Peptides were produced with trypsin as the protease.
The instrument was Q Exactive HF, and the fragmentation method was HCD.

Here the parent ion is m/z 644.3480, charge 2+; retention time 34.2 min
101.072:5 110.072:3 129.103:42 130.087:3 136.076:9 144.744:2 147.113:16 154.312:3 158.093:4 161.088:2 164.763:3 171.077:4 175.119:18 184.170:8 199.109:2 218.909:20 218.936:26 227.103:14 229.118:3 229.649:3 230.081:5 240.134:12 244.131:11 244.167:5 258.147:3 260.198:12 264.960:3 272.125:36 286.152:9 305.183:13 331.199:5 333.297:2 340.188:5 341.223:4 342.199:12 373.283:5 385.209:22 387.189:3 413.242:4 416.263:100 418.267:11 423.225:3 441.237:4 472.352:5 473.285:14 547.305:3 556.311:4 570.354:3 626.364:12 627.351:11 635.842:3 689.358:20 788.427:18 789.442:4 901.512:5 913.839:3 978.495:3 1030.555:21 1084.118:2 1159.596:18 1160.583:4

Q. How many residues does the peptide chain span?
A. 11 residues long.

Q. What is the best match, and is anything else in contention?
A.
1) KEELVTDQAVR [99%]

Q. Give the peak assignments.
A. 101.072 is immonium Q | 158.093 is y1-NH3 | 175.119 is y1 | 240.134 is b2-H2O | 258.147 is b2 | 387.189 is b3 | 473.285 is y4 | 635.842 is precursor-NH3++ | 689.358 is y6 | 788.427 is y7 | 901.512 is y8 | 1030.555 is y9 | 1159.596 is y10

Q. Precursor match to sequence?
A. The calculated m/z equals 644.3488; accordingly, the error equals -1.2 ppm.

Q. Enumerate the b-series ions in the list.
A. b2 and b3.

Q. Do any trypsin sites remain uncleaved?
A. Cleavage was missed after K1, for a total of 1.

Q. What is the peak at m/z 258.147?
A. The ion at m/z 258.147 is b2, corresponding to the first 2 residues (KE), charge 1+.